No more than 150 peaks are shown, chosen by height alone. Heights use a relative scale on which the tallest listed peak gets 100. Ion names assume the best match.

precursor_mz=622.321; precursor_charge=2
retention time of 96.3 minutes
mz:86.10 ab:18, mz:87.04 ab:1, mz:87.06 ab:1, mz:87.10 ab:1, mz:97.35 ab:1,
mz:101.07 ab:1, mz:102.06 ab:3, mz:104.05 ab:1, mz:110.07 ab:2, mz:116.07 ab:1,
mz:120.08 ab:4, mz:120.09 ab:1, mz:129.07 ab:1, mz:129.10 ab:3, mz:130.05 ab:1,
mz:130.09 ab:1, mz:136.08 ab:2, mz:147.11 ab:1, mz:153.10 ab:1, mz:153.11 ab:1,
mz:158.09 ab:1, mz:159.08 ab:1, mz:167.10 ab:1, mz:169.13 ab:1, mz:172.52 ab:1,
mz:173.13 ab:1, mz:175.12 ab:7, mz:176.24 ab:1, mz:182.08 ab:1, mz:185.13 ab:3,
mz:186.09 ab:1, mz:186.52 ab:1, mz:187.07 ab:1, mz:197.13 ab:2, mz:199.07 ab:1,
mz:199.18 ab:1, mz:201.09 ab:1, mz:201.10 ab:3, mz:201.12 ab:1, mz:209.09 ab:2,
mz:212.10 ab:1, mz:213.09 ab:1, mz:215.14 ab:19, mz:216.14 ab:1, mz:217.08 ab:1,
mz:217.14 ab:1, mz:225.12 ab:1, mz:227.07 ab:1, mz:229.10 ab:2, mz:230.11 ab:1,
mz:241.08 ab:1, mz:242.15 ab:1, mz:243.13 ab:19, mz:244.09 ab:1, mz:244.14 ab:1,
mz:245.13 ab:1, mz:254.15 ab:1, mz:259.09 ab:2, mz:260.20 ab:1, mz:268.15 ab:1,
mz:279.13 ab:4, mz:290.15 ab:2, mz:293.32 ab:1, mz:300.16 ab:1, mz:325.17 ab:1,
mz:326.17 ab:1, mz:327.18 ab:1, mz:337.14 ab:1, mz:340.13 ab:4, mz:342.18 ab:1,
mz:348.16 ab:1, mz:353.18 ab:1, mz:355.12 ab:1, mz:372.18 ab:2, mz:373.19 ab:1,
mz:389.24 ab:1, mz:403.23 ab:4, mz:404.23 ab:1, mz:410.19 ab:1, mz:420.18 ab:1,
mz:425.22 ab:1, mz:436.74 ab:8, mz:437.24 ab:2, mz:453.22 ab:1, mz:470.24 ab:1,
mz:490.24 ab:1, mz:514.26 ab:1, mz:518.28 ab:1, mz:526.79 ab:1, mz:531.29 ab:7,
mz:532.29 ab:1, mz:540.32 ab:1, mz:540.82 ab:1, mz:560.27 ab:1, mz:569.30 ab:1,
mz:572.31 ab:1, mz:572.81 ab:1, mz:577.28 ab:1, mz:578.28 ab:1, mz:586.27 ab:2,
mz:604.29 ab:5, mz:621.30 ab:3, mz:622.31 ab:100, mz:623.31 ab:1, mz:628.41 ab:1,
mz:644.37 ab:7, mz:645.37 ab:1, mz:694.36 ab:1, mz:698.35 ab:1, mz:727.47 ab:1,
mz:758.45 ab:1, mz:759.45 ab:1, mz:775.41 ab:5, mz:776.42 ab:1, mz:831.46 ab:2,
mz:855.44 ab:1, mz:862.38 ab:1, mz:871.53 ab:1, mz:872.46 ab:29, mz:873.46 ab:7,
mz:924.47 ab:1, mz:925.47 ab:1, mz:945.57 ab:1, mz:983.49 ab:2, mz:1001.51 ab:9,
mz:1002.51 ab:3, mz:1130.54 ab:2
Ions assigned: y1 +R at 175.12, y2 +D at 290.15, y3 +L at 403.23, y4 +Q at 531.29, y5 +L at 644.37, y6 +M at 775.41, y7 +P at 872.46, y7++ at 436.74, y8 +E at 1001.51, y9 +E at 1130.54, b2 +LE at 243.13, b3 +E at 372.18, y1-NH3 at 158.09, y4-NH3 at 514.26, y7-NH3 at 855.44, y8-H2O at 983.49, b2-H2O at 225.12, a2 at 215.14, int PM-CO at 201.10, int ML-CO at 217.14, int PM at 229.10, int EE-H2O at 241.08, int LQ at 242.15, int ML at 245.13, int EE at 259.09, int PML at 342.18, int MLQ at 373.19, int PMLQ at 470.24, int PMLQLD at 698.35, immonium L/I at 86.10, immonium Q at 101.07, immonium E at 102.06, immonium M at 104.05, immonium L/I iso1 at 87.10, a2 iso1 at 216.14, b2 iso1 at 244.14, y3 iso1 at 404.23, y7++ iso1 at 437.24, y4 iso1 at 532.29, y5 iso1 at 645.37, y6 iso1 at 776.42, y7 iso1 at 873.46, y8 iso1 at 1002.51
Top candidate: LEEPMLQLDR
Confidence: secure, 99%
Cleavages seen: 9 of 9
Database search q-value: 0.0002
Protein: Semaphorin-3B (Sema3b, M9MMK0)
Organism: Mus musculus
Stretches of unproven order: none

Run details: Source organism: Mus musculus. Sample conditions: strain: Pkd1 flox/flox; Pax8rtTA; TetOCre; material: primary kidney cell culture; extract: anti-Anks3 immunoprecipitate, 75 kDa gel band. Proteolytic enzyme: trypsin. The measurements were made on Q Exactive Plus.